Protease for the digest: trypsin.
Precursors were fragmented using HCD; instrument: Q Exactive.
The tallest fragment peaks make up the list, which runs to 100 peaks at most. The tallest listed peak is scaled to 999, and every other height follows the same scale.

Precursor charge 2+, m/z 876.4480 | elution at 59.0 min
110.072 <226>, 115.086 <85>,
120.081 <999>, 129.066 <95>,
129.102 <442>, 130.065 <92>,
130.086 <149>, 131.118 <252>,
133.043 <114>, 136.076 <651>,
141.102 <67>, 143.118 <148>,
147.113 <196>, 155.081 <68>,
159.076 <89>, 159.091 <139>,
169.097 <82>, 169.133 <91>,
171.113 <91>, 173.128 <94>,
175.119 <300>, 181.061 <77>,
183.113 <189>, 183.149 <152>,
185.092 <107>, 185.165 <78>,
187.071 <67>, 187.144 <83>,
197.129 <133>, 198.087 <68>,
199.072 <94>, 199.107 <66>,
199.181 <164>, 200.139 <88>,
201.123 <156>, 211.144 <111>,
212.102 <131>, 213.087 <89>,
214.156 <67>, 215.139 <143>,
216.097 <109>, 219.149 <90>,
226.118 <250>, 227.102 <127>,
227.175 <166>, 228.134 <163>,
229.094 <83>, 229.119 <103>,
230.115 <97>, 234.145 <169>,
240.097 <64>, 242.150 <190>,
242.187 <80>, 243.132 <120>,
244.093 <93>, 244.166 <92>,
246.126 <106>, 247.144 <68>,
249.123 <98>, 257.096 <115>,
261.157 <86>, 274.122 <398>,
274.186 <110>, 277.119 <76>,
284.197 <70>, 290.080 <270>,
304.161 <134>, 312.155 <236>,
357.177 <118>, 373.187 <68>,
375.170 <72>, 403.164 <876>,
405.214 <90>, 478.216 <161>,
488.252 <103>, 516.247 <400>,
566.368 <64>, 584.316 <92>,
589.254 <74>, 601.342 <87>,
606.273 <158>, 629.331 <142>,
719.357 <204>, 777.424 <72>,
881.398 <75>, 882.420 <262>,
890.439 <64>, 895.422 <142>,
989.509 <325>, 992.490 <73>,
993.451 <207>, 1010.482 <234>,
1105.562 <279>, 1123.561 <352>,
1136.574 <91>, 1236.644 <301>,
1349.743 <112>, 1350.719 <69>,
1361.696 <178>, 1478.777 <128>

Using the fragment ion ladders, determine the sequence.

The 2+ precursor ion, m/z 876.4480, has neutral mass 1750.881 Da.

The y-ion series, read from the C-terminus, with a start of 19.018 (water plus a proton):
y1 147.113: +128.095 = K
y2 234.145: +87.032 = S
y4 478.216: +244.071 = a gap that fits D + E, or M(+15.99) + P (order open)
y5 606.273: +128.057 = Q
y6 719.357: +113.084 = L/I
y7 882.420: +163.063 = Y
y8 1010.482: +128.062 = Q
y9 1123.561: +113.079 = L/I
y10 1236.644: +113.083 = L/I
y11 1349.743: +113.099 = L/I
y12 1478.777: +129.034 = E
From: last y ion; to: whole peptide (MH+); difference: 273.11 = a gap that fits C(+57.02) + L/I, or S + W (order open)

b ladder as read from the N-terminus, with a proton (1.007) as the base:
b2 274.122: +273.115 = a gap that fits C(+57.02) + L/I, or S + W (order open)
b3 403.164: +129.042 = E
b4 516.247: +113.083 = L/I
b5 629.331: +113.084 = L/I

Sequence with mass gaps: (273.115 Da)ELLLQYLQ(244.071 Da)SK. Mass does not tell L from I, so L stands for either.

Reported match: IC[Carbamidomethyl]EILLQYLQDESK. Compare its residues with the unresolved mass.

IC[Carbamidomethyl] weighs 273.115, for the gap of 273.115.
DE weighs 244.070, for the gap of 244.071.
The peptide's calculated mass is 1750.881 Da.

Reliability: high
Fragment assignments:
m/z 403.164: b3
m/z 136.076: immonium Y
m/z 129.102: y1-H2O
m/z 516.247: b4
m/z 274.122: b2
m/z 1123.561: y9
m/z 1236.644: y10
m/z 1105.562: y9-H2O
m/z 882.420: y7
m/z 1010.482: y8
m/z 993.451: y8-NH3
m/z 719.357: y6
m/z 147.113: y1
m/z 234.145: y2
m/z 478.216: y4
m/z 606.273: y5
m/z 130.086: y1-NH3
m/z 629.331: b5
m/z 1478.777: y12
m/z 357.177: internal-LQD
m/z 133.043: immonium C(cam)
m/z 1349.743: y11
m/z 246.126: a2
m/z 488.252: a4
m/z 405.214: internal-LQY
m/z 601.342: a5
m/z 589.254: y5-NH3
m/z 375.170: a3